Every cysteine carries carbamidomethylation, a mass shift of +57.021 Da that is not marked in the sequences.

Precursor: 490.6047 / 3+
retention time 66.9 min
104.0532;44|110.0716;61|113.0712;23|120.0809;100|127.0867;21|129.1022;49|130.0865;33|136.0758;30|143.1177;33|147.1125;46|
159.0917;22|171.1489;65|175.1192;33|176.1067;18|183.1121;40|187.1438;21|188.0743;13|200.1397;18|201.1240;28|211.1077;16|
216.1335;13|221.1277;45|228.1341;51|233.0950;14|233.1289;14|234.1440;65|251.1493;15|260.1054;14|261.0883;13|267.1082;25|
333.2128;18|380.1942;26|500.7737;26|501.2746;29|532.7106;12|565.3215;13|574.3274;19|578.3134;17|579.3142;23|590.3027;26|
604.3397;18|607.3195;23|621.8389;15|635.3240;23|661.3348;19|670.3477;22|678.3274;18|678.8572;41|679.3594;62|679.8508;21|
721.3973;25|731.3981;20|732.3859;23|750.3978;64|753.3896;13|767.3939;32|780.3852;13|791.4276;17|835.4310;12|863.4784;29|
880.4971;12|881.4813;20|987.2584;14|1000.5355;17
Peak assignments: y1 +K at 147.1125 | y2 +S at 234.1440 | y3 +V at 333.2128 | y6 +SSA at 578.3134 | y7 +T at 679.3594 | y8 +A at 750.3978 | y9 +I at 863.4784 | y10 +H at 1000.5355 | y10++ at 500.7737 | y12++ +LE at 621.8389 | y13++ +N at 678.8572 | b2 +LN at 228.1341 | b5 +LEH at 607.3195 | y1-H2O at 129.1022 | y1-NH3 at 130.0865 | y2-H2O at 216.1335 | y8-H2O at 732.3859 | y13-NH3++ at 670.3477 | b2-NH3 at 211.1077 | a2 at 200.1397 | LEH internal at 380.1942 | H immonium at 110.0716 | y10++ isotope at 501.2746
Suggested sequence: LNLEHIATSSAVSK
Confidence in the match: secure, 99%
PTMs: none
Theoretical neutral mass: 1468.7886 Da
Error: +2.5 ppm
Explained intensity: 43%
Cleavages seen: 10 of 13
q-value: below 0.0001
Protein: Vacuolar protein sorting-associated protein 35 (Vps35, Q9EQH3)
Precursor neutral mass: 1468.792 Da

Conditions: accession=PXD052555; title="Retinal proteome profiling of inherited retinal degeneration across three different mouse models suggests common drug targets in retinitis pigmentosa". organism=Mus musculus. The sample: material: retina; genotype: Pde6b rd10 homozygous; health: retinitis pigmentosa model; time: postnatal day 38; setting: dark rearing to postnatal day 28, then cyclic light rearing for 9 days; sex: male. enzyme=trypsin. MS2 spectra: HCD, acquired on Q Exactive.